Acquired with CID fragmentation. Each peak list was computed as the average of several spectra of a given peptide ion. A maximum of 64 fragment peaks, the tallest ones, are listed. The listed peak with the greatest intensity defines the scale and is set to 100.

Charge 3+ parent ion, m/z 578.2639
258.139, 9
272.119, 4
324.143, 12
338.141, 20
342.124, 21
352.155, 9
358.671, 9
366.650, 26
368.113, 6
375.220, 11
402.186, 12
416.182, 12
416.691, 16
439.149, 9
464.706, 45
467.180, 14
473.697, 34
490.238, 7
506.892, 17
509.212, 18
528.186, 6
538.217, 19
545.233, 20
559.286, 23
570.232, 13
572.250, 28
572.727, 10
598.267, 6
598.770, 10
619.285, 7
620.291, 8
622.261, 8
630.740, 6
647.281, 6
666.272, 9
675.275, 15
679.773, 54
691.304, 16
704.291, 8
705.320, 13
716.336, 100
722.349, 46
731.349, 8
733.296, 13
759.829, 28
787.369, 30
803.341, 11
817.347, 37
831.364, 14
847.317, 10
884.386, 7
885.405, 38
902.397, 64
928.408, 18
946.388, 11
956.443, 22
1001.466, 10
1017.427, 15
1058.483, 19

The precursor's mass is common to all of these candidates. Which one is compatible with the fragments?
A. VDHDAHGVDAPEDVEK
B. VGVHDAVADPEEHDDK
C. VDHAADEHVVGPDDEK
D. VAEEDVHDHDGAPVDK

Best fit: A
How many b and y ions does each candidate match? 27 for A, 1 for B, 5 for C and 1 for D.

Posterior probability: 99%
Matched peaks: 716.336 (y6) | 902.397 (y8) | 679.773 (b13²⁺) | 817.347 (y15²⁺) | 473.697 (b9²⁺) | 787.369 (y7) | 572.250 (precursor-H2O³⁺) | 759.829 (y14²⁺) | 366.650 (b7²⁺) | 342.124 (int PED) | 545.233 (y15³⁺) | 338.141 (b6²⁺) | 1058.483 (y10) | 538.217 (b5) | 509.212 (b10²⁺) | 506.892 (y14³⁺) | 691.304 (y13²⁺) | 1017.427 (b10) | 675.275 (b6) | 467.180 (b4) | 831.364 (b8) | 570.232 (int PEDVE) | 416.182 (b8²⁺) | 375.220 (y3) | 946.388 (b9) | 1001.466 (y9) | 258.139 (y2-H2O) | 352.155 (b3) | 439.149 (int DHDA) | 358.671 (y6²⁺) | 622.261 (b12²⁺) | 619.285 (y5) | 490.238 (y4) | 884.386 (y8-H2O) | 368.113 (int DHD) | 647.281 (a6) | 598.267 (y11²⁺) | 272.119 (int GVD)